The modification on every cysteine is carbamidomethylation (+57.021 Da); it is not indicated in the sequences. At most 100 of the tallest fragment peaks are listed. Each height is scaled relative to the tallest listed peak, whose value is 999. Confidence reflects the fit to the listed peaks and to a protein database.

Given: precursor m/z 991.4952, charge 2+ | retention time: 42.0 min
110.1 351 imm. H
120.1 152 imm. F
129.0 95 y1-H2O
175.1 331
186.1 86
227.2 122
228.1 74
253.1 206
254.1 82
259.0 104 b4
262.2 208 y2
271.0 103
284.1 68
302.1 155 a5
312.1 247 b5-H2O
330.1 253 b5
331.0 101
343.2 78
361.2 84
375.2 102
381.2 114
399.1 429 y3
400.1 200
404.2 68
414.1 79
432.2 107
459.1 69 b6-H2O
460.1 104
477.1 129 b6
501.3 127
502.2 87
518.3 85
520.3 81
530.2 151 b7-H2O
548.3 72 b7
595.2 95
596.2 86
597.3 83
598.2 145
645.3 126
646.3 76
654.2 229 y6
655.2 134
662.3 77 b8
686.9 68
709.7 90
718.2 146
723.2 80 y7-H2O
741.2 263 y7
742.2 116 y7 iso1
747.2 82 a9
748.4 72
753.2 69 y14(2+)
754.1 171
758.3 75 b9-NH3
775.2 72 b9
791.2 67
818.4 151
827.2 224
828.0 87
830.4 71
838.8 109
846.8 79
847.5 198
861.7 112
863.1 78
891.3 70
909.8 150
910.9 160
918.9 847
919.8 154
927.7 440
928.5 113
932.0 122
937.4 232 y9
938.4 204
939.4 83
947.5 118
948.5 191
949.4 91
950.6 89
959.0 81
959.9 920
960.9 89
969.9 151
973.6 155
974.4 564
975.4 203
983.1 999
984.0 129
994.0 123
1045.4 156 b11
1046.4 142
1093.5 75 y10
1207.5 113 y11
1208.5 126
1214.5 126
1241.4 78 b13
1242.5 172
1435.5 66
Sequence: SGGGAFANINRPVSGPTHDK
Certainty: confident
Elemental formula: C84H132N28O28
Calculated monoisotopic mass: 1980.9766 Da
Error: -0.4 ppm
Bonds covered: 12 of 19
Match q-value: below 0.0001
Residues whose order the peaks leave open: S1-G4, P12-V13, G15-T17, D19-K20

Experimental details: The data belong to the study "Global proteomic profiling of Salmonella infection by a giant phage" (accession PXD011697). Species of origin: Salmonella phage SPN3US. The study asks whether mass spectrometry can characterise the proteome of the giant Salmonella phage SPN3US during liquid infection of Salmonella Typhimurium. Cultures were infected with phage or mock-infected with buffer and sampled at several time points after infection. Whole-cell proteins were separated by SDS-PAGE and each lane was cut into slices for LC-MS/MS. Protein cleavage by trypsin. The experiment used Orbitrap Fusion Lumos as its mass spectrometer. Expect fragment mass errors of up to 0.5 m/z.